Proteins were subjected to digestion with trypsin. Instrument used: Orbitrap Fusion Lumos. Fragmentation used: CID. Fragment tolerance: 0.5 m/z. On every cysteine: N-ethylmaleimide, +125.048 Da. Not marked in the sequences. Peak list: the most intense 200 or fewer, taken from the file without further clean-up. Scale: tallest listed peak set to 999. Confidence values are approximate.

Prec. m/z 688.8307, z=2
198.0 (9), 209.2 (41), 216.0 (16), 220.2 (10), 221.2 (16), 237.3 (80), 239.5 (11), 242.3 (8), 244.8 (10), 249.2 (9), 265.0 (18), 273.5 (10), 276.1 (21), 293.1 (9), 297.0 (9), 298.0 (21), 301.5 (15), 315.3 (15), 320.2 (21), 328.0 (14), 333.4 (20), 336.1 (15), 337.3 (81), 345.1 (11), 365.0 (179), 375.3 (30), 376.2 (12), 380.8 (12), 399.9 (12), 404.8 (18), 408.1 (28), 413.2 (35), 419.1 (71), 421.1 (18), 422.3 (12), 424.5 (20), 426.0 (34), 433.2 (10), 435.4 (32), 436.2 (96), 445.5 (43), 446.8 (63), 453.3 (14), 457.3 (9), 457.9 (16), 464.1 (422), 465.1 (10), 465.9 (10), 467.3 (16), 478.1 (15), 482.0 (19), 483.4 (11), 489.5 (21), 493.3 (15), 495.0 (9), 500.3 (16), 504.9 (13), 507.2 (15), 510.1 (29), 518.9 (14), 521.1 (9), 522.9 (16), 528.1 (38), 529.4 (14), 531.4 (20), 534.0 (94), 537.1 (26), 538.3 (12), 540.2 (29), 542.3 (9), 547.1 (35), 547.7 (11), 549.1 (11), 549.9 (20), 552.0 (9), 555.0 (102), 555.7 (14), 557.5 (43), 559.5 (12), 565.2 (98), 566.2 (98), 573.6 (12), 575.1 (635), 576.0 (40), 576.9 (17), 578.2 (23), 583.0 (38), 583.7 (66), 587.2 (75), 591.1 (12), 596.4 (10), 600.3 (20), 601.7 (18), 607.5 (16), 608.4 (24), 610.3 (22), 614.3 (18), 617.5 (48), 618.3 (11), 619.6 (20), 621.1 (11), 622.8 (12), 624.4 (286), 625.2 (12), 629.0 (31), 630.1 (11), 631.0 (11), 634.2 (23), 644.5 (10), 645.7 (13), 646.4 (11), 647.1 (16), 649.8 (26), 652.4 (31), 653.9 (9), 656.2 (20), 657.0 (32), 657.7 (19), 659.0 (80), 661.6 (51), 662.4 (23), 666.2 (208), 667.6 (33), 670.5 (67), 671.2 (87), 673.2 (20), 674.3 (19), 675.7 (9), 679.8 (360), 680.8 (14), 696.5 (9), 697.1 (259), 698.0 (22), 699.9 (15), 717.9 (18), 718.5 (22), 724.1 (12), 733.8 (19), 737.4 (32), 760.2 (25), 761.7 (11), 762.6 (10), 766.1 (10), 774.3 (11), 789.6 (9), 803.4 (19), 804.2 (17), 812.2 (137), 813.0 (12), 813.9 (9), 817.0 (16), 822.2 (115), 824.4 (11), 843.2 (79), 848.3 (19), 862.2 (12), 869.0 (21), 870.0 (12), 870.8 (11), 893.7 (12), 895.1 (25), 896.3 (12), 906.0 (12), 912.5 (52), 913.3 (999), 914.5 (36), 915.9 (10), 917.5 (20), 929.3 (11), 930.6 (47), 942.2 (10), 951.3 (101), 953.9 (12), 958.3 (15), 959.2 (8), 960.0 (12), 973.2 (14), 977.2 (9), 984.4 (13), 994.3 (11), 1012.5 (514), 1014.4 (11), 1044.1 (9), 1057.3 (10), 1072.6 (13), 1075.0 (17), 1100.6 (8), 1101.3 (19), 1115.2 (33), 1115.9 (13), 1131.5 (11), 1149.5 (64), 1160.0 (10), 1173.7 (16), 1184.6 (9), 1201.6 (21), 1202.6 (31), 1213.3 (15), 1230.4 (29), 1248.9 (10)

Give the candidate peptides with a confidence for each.
- GAVHVTDYSNASR	very strong, 99%

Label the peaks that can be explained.
365.0 b4 | 436.2 a5 | 464.1 b5 | 465.1 b5 iso1 | 534.0 y5 | 547.1 b6-H2O | 565.2 b6 | 575.1 y10^2 | 679.8 p-H2O^2 | 697.1 y6 | 698.0 y6 iso1 | 812.2 y7 | 813.0 y7 iso1 | 843.2 b8 | 913.3 y8 | 1012.5 y9 | 1149.5 y10 | 1230.4 y11-H2O

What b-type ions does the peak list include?
b4, b5, b6 and b8.